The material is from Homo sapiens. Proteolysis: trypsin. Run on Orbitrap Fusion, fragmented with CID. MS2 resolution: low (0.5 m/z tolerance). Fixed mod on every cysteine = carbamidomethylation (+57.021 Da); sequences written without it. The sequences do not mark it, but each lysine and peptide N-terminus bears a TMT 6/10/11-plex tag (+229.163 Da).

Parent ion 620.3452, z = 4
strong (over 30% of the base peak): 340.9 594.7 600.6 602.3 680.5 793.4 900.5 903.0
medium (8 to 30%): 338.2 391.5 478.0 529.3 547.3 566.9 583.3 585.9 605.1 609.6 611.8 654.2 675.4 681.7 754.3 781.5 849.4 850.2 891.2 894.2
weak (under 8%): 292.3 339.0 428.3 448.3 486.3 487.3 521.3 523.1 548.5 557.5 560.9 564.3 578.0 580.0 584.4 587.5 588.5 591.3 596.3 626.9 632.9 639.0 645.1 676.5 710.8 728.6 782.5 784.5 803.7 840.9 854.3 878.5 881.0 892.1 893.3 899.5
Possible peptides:
- MSVQPTVSLGGFEITPPVVLR with a sodium ion in place of a proton (+21.982 Da); the site is not settled 90%
From protein: Nucleophosmin (NPM1, P06748) | Protein positions: 81-101 | Protein's organism: Homo sapiens
Annotation: 338.2 b4^2, 340.9 y6^2, 391.5 y7^2, 486.3 y4, 529.3 b3-H2O, 547.3 b3, 583.3 y5, 584.4 y5 iso1, 654.2 y12^2, 675.4 b4, 676.5 b4 iso1, 680.5 y6, 681.7 y6 iso1, 754.3 b5-H2O or y14^2, 781.5 y7, 782.5 y7 iso1, 793.4 b13^2, 849.4 b14^2